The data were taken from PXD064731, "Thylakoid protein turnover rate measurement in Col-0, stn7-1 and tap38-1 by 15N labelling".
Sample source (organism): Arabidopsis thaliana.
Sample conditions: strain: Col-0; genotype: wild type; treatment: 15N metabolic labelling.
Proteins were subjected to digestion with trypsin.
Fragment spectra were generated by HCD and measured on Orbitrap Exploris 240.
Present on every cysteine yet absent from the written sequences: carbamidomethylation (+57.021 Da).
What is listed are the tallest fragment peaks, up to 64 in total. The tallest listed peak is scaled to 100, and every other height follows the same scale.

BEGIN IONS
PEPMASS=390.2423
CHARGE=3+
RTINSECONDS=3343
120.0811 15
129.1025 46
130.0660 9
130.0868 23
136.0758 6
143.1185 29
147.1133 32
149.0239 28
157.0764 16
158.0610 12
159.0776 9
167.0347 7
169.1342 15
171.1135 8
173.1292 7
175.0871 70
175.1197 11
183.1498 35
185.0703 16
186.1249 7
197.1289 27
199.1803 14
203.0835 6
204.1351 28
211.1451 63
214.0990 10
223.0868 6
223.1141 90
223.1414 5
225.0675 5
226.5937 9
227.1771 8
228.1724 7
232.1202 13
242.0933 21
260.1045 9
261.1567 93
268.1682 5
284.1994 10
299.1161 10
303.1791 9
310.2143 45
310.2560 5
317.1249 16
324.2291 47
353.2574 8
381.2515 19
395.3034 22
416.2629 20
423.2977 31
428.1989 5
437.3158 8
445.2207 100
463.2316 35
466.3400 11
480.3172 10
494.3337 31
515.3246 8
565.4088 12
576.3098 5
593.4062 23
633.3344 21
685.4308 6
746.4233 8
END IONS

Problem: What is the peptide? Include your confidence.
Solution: VPLILGIW[+15.9949]GGK
Posterior probability: 0.90

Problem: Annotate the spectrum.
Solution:
129.1025: y1-H2O
130.0868: y1-NH3
147.1133: y1
169.1342: a2
186.1249: y2-H2O
197.1289: b2
204.1351: y2
232.1202: y4++
261.1567: y3
284.1994: int(ILG)
310.2143: b3
317.1249: int(W[+15.9949]GG)
324.2291: int(PLI)
395.3034: a4
423.2977: b4
437.3158: int(PLIL)
445.2207: y4-H2O
463.2316: y4
494.3337: int(PLILG)
565.4088: a6
576.3098: y5
593.4062: b6
633.3344: y6
746.4233: y7

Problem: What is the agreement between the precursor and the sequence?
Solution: Compared with the calculated m/z (390.2411), the error amounts to +3.0 ppm.

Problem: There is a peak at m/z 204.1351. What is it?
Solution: m/z 204.1351 is due to y2, that is, the last 2 residues (GK), charge 1+.

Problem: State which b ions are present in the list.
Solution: b2, b3, b4 and b6.